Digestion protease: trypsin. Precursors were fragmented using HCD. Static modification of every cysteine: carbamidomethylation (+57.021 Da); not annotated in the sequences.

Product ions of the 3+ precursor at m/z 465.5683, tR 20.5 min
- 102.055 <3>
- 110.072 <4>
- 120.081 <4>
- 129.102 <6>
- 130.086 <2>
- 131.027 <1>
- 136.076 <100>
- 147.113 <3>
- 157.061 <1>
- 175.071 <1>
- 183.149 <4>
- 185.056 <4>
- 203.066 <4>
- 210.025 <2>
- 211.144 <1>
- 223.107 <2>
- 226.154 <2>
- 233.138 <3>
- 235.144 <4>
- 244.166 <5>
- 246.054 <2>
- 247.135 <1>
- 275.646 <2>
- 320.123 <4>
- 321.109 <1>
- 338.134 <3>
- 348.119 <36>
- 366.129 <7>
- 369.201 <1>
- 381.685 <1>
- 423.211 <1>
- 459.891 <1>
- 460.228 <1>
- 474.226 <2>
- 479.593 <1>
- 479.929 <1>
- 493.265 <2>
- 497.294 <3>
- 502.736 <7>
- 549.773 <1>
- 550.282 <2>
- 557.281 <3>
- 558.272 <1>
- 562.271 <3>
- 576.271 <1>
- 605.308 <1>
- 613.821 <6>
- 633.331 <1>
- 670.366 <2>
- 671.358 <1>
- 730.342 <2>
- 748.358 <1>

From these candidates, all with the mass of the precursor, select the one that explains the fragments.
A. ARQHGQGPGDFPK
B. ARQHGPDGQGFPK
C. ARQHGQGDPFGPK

Which one? B, ARQHGPDGQGFPK.

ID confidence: almost certain, 99%
Interpreted peaks: 110.072: Imm-H, 120.081: Imm-F, 129.102: y1-H2O, 130.086: y1-NH3, 147.113: y1, 226.154: y2-H2O, 244.166: y2, 247.135: b4²⁺, 275.646: b5²⁺, 381.685: b7²⁺, 423.211: y8²⁺, 459.891: p-NH3³⁺, 460.228: p-NH3³⁺+i, 474.226: b9²⁺, 493.265: b4, 502.736: b10²⁺, 550.282: b5, 576.271: b11²⁺, 633.331: y6, 748.358: y7